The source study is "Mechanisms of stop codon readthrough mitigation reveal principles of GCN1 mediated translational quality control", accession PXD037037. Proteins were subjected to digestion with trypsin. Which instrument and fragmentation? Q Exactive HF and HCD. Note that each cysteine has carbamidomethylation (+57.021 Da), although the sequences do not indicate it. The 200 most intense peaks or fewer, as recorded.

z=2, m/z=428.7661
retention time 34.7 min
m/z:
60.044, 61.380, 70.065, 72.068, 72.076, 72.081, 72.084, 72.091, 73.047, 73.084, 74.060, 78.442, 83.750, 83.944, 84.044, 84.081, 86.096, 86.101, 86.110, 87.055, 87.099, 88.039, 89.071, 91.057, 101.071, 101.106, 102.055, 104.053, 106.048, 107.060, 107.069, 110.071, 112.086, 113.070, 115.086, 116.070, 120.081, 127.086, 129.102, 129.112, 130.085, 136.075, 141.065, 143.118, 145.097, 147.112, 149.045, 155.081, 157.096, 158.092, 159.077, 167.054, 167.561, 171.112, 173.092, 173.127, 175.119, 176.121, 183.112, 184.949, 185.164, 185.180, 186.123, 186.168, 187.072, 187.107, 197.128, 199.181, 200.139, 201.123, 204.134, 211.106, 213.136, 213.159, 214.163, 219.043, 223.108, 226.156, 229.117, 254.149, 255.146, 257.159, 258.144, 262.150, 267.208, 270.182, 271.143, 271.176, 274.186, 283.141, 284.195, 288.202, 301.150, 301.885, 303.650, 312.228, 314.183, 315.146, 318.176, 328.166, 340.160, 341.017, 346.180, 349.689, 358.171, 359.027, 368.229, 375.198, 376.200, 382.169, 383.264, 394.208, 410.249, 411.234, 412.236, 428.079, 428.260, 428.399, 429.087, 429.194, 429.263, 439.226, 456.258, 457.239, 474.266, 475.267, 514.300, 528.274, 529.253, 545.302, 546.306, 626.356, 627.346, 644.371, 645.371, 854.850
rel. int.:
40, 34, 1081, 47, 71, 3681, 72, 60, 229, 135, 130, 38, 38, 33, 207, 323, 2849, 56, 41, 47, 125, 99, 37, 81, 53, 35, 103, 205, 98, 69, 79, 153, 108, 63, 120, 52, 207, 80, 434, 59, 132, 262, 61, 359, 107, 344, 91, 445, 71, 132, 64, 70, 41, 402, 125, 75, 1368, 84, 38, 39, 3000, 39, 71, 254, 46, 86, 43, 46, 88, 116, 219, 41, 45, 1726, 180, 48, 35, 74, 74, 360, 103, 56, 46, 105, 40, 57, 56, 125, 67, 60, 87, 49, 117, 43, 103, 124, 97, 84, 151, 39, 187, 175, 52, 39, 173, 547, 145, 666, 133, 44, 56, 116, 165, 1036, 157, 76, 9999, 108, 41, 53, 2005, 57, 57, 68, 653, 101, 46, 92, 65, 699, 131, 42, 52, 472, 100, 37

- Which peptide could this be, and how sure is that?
  VLVAVGNGK (near certain)

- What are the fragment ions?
  72.081 -> imm. V, 84.081 -> imm. K-NH3, 86.096 -> imm. L/I, 87.055 -> imm. N, 101.106 -> imm. K, 129.102 -> y1-H2O, 130.085 -> y1-NH3, 143.118 -> VA-CO internal, 147.112 -> y1, 157.096 -> VG internal, 171.112 -> VA internal, 185.164 -> a2, 186.123 -> y2-H2O, 186.168 -> a2 13C, 187.107 -> y2-NH3, 204.134 -> y2, 213.159 -> b2, 214.163 -> b2 13C, 270.182 -> VAV internal, 284.195 -> LVA internal, 301.150 -> y3-NH3, 312.228 -> b3, 318.176 -> y3, 358.171 -> y4-NH3, 375.198 -> y4, 376.200 -> y4 13C, 383.264 -> b4, 457.239 -> y5-NH3, 474.266 -> y5, 475.267 -> y5 13C, 528.274 -> y6-NH3, 545.302 -> y6, 546.306 -> y6 13C, 627.346 -> y7-NH3, 644.371 -> y7, 645.371 -> y7 13C